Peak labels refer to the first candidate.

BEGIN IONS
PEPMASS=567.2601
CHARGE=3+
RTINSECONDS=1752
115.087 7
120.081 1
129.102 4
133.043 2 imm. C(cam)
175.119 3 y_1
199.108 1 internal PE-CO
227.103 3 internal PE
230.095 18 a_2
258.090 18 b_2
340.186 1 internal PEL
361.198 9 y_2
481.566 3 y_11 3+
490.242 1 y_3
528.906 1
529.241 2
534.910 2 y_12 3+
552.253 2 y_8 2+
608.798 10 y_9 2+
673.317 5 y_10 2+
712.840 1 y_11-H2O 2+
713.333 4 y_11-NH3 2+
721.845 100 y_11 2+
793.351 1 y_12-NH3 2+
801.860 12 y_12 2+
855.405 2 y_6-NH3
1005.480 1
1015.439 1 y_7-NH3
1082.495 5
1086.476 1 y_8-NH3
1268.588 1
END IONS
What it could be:
* PC(cam)PELAC(cam)PREEWR | 99%
PTMs: carbamidomethylation on C2 and carbamidomethylation on C7 | Molecular formula: C72H110N22O22S2 | Precursor mass error: -1.3 ppm | Explained intensity: 90% | Observed mass: 1698.758 Da | Residues the ladder does not order: A6-E10

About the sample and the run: Recorded for this sample: run type: standard. The technique used to fragment the peptides was HCD. The sample consists of synthetic peptides.